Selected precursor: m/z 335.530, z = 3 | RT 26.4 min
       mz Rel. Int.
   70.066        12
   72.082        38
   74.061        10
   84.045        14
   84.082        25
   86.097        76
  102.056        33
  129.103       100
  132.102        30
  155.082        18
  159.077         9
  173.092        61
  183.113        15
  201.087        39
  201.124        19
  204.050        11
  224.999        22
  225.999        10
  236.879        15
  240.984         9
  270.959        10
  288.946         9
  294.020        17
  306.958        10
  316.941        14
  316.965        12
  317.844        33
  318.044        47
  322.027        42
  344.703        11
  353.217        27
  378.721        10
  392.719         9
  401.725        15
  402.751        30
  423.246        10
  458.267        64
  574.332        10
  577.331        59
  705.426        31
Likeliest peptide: AEVKSRTTL
Assignment confidence: 99%
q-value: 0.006 | Protein: Apoptosis-inducing factor 1, mitochondrial (AIFM1, O95831) | Protein's organism: Homo sapiens | Neutral mass: 1003.568 Da
What each peak is: L/I immonium 86.097 | y8-H2O^2 458.267 | a2 173.092 | y5 577.331 | b2 201.087 | V immonium 72.082 | E immonium 102.056 | y6 705.426 | y7^2 402.751 | y1 132.102 | y6^2 353.217 | K-NH3 immonium 84.082 | E-H2O immonium 84.045 | y6-NH3^2 344.703 | T immonium 74.061

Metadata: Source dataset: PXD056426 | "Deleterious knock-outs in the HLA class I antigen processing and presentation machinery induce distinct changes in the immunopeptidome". Species of origin: Homo sapiens. The sample: strain: HAP1; material: cultured cells; extract: HLA class I immunopeptides (W6/32 immunoprecipitation). The peptides were measured without protease digestion. Note that the data were acquired on Q Exactive HF with HCD fragmentation.